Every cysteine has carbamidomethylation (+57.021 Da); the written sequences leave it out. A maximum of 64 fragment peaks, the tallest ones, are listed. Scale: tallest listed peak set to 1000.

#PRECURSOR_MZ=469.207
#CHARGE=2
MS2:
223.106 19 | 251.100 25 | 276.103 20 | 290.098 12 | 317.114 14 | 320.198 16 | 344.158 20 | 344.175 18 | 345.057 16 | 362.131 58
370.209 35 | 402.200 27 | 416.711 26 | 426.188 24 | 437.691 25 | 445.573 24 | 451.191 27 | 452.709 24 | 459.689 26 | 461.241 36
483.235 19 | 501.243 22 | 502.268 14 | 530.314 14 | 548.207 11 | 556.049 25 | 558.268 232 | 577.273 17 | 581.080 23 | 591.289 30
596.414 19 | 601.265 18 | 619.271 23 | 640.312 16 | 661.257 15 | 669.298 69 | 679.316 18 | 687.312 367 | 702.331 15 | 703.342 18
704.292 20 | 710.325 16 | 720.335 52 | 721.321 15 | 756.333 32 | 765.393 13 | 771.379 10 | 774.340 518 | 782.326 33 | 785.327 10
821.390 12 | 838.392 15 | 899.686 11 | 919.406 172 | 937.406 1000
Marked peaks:
370.209	y2
501.243	y3
558.268	y4
687.312	y5
344.158	y5^2
774.340	y6
251.100	b2
782.326	b6
483.235	y3-H2O
669.298	y5-H2O
756.333	y6-H2O
362.131	b3-H2O
223.106	a2
937.406	p
Sequence: YSEGMK(hib)H [90%]
Mods: hydroxyisobutyrylation on K6
Bonds covered: 6 of 6
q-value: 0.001
Source protein: Lambda-crystallin homolog (Cryl1, Q99KP3)

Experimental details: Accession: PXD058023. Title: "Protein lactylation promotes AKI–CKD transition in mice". The sample was prepared from Mus musculus. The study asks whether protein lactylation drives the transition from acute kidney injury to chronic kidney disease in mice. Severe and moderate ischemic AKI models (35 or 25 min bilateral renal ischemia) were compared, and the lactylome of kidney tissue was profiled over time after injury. Recorded for this sample: material: kidney. Digested with trypsin. MS instrument: timsTOF Pro. The software merged each recognised isotope cluster into one peak at charge 1.